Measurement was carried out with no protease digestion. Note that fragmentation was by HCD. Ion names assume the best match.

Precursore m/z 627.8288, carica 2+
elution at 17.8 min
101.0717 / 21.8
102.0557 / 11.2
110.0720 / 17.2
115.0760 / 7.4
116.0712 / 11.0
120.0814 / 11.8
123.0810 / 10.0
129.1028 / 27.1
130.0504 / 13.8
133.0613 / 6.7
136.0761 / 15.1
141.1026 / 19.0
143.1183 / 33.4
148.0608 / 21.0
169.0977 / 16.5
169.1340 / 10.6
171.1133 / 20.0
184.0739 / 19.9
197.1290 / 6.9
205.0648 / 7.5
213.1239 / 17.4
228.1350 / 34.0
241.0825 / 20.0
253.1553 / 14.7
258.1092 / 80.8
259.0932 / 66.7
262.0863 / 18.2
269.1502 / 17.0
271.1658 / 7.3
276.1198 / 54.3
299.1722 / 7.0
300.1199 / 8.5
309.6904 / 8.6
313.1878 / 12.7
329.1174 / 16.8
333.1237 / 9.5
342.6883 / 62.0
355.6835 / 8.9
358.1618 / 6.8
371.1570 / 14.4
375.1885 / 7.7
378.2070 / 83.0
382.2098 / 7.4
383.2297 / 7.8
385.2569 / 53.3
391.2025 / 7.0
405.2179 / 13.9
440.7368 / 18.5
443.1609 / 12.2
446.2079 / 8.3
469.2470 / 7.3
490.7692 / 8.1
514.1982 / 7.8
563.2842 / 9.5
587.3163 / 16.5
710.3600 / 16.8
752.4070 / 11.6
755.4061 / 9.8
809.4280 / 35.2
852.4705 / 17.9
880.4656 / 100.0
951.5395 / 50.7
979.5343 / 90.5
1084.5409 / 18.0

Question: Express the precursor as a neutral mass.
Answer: First m/z − 1.00728, then × 2: 1253.643 Da.

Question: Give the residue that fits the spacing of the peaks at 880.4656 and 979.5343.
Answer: The residue mass of valine (V) is 99.0684, which matches the gap of 99.0687.

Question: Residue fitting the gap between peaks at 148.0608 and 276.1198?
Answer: That is a gap of 128.0590, so it matches glutamine (Q) (residue mass 128.0586).

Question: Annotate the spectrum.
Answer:
y1	148.0608
y2	276.1198
y3	375.1885
y11	1084.5409
b2	171.1133
b8	752.4070
b9	809.4280
b9++	405.2179
b10	880.4656
b10++	440.7368
b11	979.5343
y1-H2O	130.0504
y2-H2O	258.1092
y2-NH3	259.0932
y3-NH3	358.1618
a2	143.1183
a10	852.4705
a11	951.5395
VP-CO internal	169.1340
VP internal	197.1290
VQ internal	228.1350
AVQ internal	299.1722
Q immonium	101.0717
E immonium	102.0557

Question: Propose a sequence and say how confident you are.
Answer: AVPRGEAAGAVQE, probability 99%

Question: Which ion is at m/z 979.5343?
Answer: That peak, m/z 979.5343, is b11: the first 11 residues (AVPRGEAAGAV), charge 1+.

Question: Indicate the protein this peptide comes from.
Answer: ProSAAS (Pcsk1n, Q9QXV0), residues 62 to 74.

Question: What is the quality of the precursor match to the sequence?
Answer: The calculated m/z equals 627.8255; accordingly, the error equals +5.3 ppm.

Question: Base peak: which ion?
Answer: Assignment for m/z 880.4656: b10, i.e. the first 10 residues (AVPRGEAAGA), charge 1+.